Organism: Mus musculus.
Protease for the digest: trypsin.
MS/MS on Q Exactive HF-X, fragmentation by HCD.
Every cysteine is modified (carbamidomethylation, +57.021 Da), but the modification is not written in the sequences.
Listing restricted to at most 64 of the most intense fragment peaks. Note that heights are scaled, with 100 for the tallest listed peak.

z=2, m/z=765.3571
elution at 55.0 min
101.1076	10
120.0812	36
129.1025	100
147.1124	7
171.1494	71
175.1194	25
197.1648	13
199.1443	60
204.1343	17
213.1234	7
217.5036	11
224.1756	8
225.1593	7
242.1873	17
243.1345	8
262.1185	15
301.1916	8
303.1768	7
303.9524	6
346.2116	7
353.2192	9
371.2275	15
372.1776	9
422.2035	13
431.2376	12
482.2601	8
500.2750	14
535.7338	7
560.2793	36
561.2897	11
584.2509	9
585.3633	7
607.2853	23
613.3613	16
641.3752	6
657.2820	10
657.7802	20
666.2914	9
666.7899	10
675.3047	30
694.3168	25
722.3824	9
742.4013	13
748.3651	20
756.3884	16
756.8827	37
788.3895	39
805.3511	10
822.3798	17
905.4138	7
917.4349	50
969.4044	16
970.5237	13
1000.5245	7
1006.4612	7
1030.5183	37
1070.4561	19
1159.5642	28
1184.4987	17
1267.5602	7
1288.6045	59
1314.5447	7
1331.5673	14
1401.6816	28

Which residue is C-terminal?
K, lysine.

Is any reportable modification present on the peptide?
Yes, this peptide carries oxidation on M6 and dioxidation on W11.

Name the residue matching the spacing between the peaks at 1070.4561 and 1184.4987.
Delta = 114.0426; match: asparagine (N) (residue mass 114.0429).

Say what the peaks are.
147.1124 is y1; 204.1343 is y2; 422.2035 is y3; 607.2853 is y5; 694.3168 is y6; 822.3798 is y7; 969.4044 is y8; 1070.4561 is y9; 535.7338 is y9^2; 1184.4987 is y10; 1331.5673 is y11; 666.2914 is y11^2; 199.1443 is b2; 346.2116 is b3; 129.1025 is y1-H2O; 805.3511 is y7-NH3; 1006.4612 is y9-CH4SO; 1314.5447 is y11-NH3; 657.2820 is y11-H2O^2; 657.7802 is y11-NH3^2; 905.4138 is b8-H2O; 171.1494 is a2; 101.1076 is immonium K; 120.0812 is immonium F; 666.7899 is y11^2 M+1

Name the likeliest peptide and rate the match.
  VVFNTM[Oxidation]QSGQW[Dioxidation]GK, good, 90%

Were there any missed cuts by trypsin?
Count: 0.

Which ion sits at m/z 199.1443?
m/z 199.1443: b2, the first 2 residues (VV), charge 1+.

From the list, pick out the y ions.
y1, y2, y3, y5, y6, y7, y8, y9, y10 and y11.

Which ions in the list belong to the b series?
b2 and b3.